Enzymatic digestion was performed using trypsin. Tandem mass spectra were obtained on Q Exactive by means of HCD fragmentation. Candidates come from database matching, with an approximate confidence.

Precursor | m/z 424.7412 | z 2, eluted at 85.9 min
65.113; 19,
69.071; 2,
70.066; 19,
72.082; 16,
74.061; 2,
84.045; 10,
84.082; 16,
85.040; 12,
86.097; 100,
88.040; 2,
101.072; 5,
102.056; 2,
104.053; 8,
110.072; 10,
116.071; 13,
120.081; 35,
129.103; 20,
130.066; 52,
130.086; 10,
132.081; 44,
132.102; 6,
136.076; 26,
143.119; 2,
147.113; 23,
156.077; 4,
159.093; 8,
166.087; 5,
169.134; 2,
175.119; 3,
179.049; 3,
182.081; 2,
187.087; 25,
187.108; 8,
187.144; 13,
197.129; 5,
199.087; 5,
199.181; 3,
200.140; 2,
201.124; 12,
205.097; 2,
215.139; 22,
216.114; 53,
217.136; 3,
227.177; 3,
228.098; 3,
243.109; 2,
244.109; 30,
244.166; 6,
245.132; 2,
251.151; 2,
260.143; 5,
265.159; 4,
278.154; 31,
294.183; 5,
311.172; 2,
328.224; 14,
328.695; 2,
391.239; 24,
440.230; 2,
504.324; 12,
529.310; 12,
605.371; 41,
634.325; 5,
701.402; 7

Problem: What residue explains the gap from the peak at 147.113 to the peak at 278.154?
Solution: Delta = 131.041; match: methionine (M) (residue mass 131.040).

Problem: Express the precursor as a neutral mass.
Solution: The m/z less the proton mass (1.00728), all multiplied by 2, is 847.468 Da.

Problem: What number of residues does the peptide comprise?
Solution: 7 amino acid residues.

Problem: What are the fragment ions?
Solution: 74.06 (immonium T), 84.08 (immonium K-NH3), 86.10 (immonium L/I), 104.05 (immonium M), 129.10 (y1-H2O), 130.09 (y1-NH3), 147.11 (y1), 159.09 (immonium W), 187.14 (TI-CO internal), 197.13 (TI-H2O internal), 199.18 (II-CO internal), 215.14 (TI internal), 216.11 (a2), 217.14 (IM-CO internal), 227.18 (II internal), 244.11 (b2), 245.13 (IM internal), 260.14 (y2-H2O), 278.15 (y2), 294.18 (y5-H2O++), 328.22 (TII internal), 391.24 (y3), 440.23 (b4-H2O), 504.32 (y4), 605.37 (y5)

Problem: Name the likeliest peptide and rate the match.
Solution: GWTIIMK - 0.99